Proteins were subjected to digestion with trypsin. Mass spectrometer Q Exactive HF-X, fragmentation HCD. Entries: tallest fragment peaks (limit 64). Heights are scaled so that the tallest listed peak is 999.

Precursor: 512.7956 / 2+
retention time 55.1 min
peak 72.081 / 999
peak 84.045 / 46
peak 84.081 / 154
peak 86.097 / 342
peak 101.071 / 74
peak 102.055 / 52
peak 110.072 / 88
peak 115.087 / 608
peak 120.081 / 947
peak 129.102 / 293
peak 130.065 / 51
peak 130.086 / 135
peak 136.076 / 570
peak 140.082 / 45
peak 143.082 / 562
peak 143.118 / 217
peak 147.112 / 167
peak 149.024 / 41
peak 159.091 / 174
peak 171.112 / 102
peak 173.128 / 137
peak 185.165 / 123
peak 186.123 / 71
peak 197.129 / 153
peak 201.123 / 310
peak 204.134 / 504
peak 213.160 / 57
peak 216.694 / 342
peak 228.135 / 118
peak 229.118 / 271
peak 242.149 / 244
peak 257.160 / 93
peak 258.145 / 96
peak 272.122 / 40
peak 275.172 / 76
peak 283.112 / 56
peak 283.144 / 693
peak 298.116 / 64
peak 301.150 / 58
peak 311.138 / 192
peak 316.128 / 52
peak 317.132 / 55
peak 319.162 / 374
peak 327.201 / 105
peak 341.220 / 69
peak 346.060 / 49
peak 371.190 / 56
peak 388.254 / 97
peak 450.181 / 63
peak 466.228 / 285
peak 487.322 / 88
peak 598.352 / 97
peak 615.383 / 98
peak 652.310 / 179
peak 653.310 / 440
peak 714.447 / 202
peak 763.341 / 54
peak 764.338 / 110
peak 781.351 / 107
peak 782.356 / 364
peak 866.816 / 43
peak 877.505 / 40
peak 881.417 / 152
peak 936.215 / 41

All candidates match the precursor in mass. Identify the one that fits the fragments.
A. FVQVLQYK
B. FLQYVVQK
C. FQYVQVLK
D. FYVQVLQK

The answer is D. For the b and y ions, the match counts are 2 for A, 3 for B, 3 for C and 8 for D.

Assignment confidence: firm
Peak labels:
- 147.112: y1
- 275.172: y2
- 388.254: y3
- 487.322: y4
- 615.383: y5
- 714.447: y6
- 877.505: y7
- 311.138: b2
- 129.102: y1-18
- 130.086: y1-17
- 257.160: y2-18
- 258.145: y2-17
- 598.352: y5-17
- 283.144: a2
- 327.201: int. VQV
- 72.081: V immonium
- 84.045: Q-17 immonium
- 84.081: K-17 immonium
- 86.097: L/I immonium
- 101.071: Q immonium
- 120.081: F immonium
- 136.076: Y immonium